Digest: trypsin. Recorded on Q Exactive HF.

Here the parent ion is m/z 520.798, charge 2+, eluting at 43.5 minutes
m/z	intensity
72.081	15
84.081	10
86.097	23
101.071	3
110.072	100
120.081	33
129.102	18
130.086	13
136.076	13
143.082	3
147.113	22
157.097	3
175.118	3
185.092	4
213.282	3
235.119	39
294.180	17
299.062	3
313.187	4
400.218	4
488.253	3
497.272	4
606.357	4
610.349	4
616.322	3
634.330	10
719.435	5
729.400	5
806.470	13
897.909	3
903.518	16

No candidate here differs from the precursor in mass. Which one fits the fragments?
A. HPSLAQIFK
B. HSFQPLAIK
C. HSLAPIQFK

Answer: A
For the b and y ions, the match counts are 8 for A, 2 for B and 3 for C.

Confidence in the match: 0.99
Fragment matches:
Imm-H: 110.072
b2: 235.119
Imm-F: 120.081
Imm-L/I: 86.097
y1: 147.113
y1-H2O: 129.102
y2: 294.180
y8: 903.518
y7: 806.470
y1-NH3: 130.086
b6: 634.330
Imm-K-NH3: 84.081
b7-H2O: 729.400
y6: 719.435
internal-PSLAQ: 497.272
internal-PSLAQI: 610.349
y5: 606.357
internal-LAQ: 313.187
internal-SLAQ: 400.218
internal-PS: 185.092
internal-PS-CO: 157.097
b6-H2O: 616.322
b5-H2O: 488.253
Imm-Q: 101.071